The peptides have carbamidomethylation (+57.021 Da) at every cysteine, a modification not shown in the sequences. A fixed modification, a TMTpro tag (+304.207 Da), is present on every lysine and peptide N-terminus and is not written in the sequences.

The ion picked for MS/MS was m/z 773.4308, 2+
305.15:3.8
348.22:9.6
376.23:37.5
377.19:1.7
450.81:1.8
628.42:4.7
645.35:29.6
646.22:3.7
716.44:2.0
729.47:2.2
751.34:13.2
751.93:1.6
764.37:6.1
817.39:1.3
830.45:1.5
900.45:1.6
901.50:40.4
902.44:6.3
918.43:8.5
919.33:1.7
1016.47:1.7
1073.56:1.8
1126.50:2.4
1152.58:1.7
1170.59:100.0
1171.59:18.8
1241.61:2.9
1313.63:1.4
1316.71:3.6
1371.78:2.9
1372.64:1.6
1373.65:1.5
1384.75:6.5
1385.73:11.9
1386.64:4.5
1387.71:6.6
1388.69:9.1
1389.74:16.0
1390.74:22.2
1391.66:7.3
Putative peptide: APGDATTPTGVVR
Confidence in the match: almost certain, 99%
Modifications: only the fixed ones
Mass error: -0.8 ppm
Backbone bonds with an ion: 6 of 12
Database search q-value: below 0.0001
Measured neutral mass: 1544.847 Da
Stretches of unproven order: P2-D4, P8-V12
Annotation: a1 = 348.22; b1 = 376.23; b1 iso1 = 377.19; y6 = 628.42; b4 = 645.35; b4 iso1 = 646.22; b5 = 716.44; y7 = 729.47; precursor-H2O++ = 764.37; b6 = 817.39; b7-H2O = 900.45; y9 = 901.50; y9 iso1 = 902.44; b7 = 918.43; b7 iso1 = 919.33; y12-H2O = 1152.58; y12 = 1170.59; y12 iso1 = 1171.59; b12 = 1371.78; b12 iso1 = 1372.64

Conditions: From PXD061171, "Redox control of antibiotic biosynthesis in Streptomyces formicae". Sample origin: Streptomyces formicae. Recorded for this sample: material: whole-cell biomass; medium: SFM agar; time: 5 days growth. Digestion of the proteins employed trypsin. Precursors were fragmented using CID; instrument: Orbitrap Eclipse. Fragment masses are of low resolution, good to about 0.5 m/z.